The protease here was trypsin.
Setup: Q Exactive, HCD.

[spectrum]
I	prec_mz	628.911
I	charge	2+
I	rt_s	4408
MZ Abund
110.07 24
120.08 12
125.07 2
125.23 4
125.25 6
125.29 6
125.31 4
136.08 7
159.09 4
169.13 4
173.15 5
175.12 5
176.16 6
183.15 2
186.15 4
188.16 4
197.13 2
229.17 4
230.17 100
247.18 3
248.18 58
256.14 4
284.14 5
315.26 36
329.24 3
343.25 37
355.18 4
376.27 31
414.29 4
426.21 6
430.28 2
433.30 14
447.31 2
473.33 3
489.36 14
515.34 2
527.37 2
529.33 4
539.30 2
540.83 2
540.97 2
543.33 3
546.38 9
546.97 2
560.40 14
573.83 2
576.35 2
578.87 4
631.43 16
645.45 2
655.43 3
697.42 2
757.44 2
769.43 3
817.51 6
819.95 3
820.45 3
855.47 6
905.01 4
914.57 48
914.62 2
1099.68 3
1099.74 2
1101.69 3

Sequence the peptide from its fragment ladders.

Precursor record: m/z 628.911 | charge 2+ | neutral mass 1255.807 Da.

In the y series, reading runs from the C-terminus and begins at water plus a proton (19.018):
y1 376.27: +357.25 = K(+229.16)
y2 489.36: +113.09 = L/I
y3 560.40: +71.04 = A
y4 631.43: +71.03 = A
y5 817.51: +186.08 = W
y6 914.57: +97.06 = P
Delta mass, final y ion to intact peptide (MH+): 342.24 = L/I with the terminal +229.16

Series: b; read from: N-terminus; start: a proton (1.007):
b1 343.25: +342.24 = L/I with the terminal +229.16
b? 697.42: +354.17 = a stretch of undetermined residues
Spacing between the final b ion and MH+ minus water: 541.38 = a stretch of undetermined residues

This spectrum was matched to [TMT6plex]-IPWAALK[TMT6plex], which has a computed mass of 1255.806 Da. The mass differences alone cannot distinguish L from I.

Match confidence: confident
Marked peaks:
| m/z | ion |
|---|---|
| 159.09 | immonium W |
| 230.17 | tag ion |
| 315.26 | a1+ |
| 343.25 | b1+ |
| 355.18 | internal PWA |
| 376.27 | y1+ |
| 426.21 | internal PWAA |
| 489.36 | y2+ |
| 539.30 | internal PWAAL |
| 560.40 | y3+ |
| 631.43 | y4+ |
| 697.42 | b4+ |
| 817.51 | y5+ |
| 914.57 | y6+ |